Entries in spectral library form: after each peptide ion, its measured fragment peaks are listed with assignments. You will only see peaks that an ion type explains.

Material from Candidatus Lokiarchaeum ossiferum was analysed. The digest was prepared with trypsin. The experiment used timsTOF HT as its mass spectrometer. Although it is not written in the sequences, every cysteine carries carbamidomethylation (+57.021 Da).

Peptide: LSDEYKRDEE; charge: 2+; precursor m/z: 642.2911
245.0767 8 int DE
277.1010 5 y2
316.1501 4 b3
484.7193 34 y7²⁺
504.2489 5 b8²⁺
542.2321 55 y8²⁺
548.2324 29 y4
568.7662 82 b9²⁺
576.7472 11 y9-H2O²⁺
580.2641 12 a5
585.7499 100 y9²⁺
608.2601 7 b5
633.2862 51 precursor-H2O²⁺
676.3256 53 y5
839.3874 46 y6
892.4482 8 b7
951.4191 5 y7-NH3
968.4215 6 y7
1083.4674 29 y8
1153.4812 5 y9-NH3
1170.4967 34 y9
Reliability: 99%